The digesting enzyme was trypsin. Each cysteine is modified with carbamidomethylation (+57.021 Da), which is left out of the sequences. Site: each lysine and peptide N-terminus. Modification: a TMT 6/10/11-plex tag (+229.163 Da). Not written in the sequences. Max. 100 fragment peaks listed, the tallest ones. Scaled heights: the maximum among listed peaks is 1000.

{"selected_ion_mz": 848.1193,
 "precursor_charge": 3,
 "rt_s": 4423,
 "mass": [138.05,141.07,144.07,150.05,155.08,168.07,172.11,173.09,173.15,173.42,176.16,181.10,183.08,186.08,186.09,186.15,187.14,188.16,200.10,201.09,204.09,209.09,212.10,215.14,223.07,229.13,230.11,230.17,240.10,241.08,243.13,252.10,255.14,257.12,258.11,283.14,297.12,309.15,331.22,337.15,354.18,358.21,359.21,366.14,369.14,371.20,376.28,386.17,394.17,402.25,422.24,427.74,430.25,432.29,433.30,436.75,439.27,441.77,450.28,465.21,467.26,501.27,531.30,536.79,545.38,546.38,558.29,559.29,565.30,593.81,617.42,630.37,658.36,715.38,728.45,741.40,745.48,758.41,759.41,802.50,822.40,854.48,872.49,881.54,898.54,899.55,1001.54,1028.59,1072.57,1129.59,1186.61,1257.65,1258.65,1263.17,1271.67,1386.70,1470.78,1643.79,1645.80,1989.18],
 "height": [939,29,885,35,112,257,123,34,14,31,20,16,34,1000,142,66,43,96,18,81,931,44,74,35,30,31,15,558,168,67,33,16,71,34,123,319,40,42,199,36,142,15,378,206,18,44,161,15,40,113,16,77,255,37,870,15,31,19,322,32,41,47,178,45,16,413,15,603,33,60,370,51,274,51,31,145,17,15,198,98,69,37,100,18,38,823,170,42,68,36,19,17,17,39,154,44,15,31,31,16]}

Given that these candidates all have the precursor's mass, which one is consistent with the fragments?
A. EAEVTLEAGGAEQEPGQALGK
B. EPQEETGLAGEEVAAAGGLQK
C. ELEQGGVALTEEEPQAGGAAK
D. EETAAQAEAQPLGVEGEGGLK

Choice A (EAEVTLEAGGAEQEPGQALGK).

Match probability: 0.99
Peaks accounted for:
* 376.28 = y1
* 433.30 = y2
* 546.38 = y3
* 617.42 = y4
* 745.48 = y5
* 802.50 = y6
* 899.55 = y7
* 450.28 = y7²⁺
* 1028.59 = y8
* 1470.78 = y13
* 359.21 = b1
* 430.25 = b2
* 559.29 = b3
* 658.36 = b4
* 759.41 = b5
* 872.49 = b6
* 1001.54 = b7
* 1072.57 = b8
* 1129.59 = b9
* 1186.61 = b10
* 1257.65 = b11
* 1386.70 = b12
* 1643.79 = b14
* 728.45 = y5-NH3
* 441.77 = y7-NH3²⁺
* 741.40 = b5-H2O
* 854.48 = b6-H2O
* 331.22 = a1
* 402.25 = a2
* 531.30 = a3
* 630.37 = a4
* 1271.67 = precursor²⁺
* 155.08 = int. PG
* 172.11 = int. QA-CO
* 173.09 = int. AE-CO
* 183.08 = int. AE-H2O
* 186.09 = int. GQ
* 187.14 = int. TL-CO
* 200.10 = int. QA
* 201.09 = int. AE
* 215.14 = int. TL
* 230.11 = int. EQ-CO
* 240.10 = int. EQ-H2O
* 243.13 = int. LE
* 257.12 = int. GQA
* 258.11 = int. EQ
* 283.14 = int. PGQ
* 354.18 = int. PGQA
* 386.17 = int. GAEQ
* 467.26 = int. PGQAL
* 230.17 = intact tag
* 1258.65 = b11 isotope